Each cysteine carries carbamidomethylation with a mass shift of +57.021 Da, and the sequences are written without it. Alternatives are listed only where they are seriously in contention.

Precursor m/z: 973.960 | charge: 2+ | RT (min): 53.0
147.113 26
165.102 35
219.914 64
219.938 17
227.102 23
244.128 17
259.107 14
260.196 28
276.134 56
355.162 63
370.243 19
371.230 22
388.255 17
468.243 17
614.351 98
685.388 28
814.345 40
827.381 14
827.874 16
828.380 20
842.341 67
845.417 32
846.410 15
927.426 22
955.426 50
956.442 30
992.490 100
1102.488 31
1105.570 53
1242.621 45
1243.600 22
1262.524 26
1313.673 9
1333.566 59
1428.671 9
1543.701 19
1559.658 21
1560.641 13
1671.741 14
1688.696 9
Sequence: FQQDDAHIFCAPEQIK, 0.99
Theoretical neutral mass: 1945.8992 Da
Cleavages seen: 11 of 15
Identified fragments: 147.113 [y1], 227.102 [internal PE], 259.107 [b2-17], 260.196 [y2], 276.134 [b2], 355.162 [internal PEQ], 370.243 [y3-18], 371.230 [y3-17], 388.255 [y3], 468.243 [internal PEQI], 614.351 [y5], 685.388 [y6], 814.345 [a7], 827.381 [y14-18^2], 827.874 [y14-17^2], 828.380 [y14-17^2 isotope], 842.341 [b7], 845.417 [y7], 927.426 [a8], 955.426 [b8], 992.490 [y8], 1102.488 [b9], 1105.570 [y9], 1242.621 [y10], 1262.524 [b10], 1313.673 [y11], 1333.566 [b11], 1559.658 [b13]

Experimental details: Sample source (organism): Drosophila melanogaster. Sample details: material: flight muscle. Enzyme used for proteolysis: trypsin. Note that the data were acquired on Q Exactive HF with HCD fragmentation.